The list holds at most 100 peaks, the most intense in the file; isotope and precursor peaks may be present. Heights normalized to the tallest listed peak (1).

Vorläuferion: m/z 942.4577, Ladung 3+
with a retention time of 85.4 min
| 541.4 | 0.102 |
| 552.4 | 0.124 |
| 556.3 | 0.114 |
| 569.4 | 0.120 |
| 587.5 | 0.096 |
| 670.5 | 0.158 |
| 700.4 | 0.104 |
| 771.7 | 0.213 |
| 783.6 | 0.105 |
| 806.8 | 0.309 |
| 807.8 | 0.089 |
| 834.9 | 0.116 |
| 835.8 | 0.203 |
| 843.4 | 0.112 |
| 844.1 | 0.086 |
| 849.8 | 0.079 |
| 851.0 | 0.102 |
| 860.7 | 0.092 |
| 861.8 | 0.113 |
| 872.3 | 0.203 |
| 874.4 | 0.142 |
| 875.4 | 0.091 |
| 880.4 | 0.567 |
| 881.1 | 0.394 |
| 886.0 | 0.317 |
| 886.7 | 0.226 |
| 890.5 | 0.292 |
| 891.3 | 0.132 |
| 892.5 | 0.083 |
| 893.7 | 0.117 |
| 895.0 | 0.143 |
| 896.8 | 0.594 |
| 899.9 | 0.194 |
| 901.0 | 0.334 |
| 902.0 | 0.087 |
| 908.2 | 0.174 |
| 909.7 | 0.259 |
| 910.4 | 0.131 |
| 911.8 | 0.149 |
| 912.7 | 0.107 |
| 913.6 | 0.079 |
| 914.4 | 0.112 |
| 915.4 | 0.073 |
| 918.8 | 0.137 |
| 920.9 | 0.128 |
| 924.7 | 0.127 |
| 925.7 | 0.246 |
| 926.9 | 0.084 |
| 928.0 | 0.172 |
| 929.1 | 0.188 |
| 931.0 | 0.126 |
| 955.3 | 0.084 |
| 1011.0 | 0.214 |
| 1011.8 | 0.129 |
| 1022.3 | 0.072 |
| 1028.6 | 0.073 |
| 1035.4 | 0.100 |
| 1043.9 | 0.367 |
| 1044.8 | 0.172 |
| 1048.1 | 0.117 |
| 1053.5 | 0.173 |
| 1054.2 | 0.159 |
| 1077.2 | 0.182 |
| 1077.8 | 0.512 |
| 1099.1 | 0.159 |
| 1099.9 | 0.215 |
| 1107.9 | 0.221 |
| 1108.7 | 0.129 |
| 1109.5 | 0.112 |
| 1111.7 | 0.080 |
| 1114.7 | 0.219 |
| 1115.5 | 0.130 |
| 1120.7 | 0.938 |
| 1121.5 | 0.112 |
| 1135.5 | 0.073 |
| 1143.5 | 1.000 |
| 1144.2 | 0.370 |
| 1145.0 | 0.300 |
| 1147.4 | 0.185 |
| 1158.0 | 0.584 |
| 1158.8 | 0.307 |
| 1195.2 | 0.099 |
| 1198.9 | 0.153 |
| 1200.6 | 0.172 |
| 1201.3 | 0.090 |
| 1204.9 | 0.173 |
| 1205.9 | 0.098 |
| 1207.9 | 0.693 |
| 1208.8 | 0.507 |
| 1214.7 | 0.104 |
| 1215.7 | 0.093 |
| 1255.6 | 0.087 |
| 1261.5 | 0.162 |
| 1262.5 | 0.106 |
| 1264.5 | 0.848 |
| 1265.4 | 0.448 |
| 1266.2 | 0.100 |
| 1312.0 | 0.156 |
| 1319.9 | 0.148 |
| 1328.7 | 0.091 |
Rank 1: VAQLEAQC[Carbamidomethyl]QEPC[Carbamidomethyl]KD[Carbamidomethyl]TVQIHDITGK - 40% or VAQLEAQC[Carbamidomethyl]QE[Carbamidomethyl]PC[Carbamidomethyl]KDTVQIHDITGK - 30%
The fragments leave the site open.
Explained peaks, taking the likeliest candidate: 541.4 (b5), 670.5 (y6), 783.6 (y7), 834.9 (y14^2+), 886.0 (y22^3+), 1022.3 (b17^2+), 1028.6 (b9), 1043.9 (y17^2+), 1111.7 (y10), 1143.5 (y19^2+), 1204.9 (b20^2+), 1207.9 (y20^2+), 1264.5 (y21^2+)

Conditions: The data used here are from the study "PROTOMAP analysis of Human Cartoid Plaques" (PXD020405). The material is from Homo sapiens. Sample details: material: carotid atherosclerotic plaque tissue; clinical group: carotid atherosclerosis; method: SDS-PAGE in-gel tryptic digest, label-free LC-MS/MS; fraction: gel band 1. Digestion was done with trypsin. For these spectra the fragmentation method was CID. Fragment masses are of low resolution, good to about 0.5 m/z.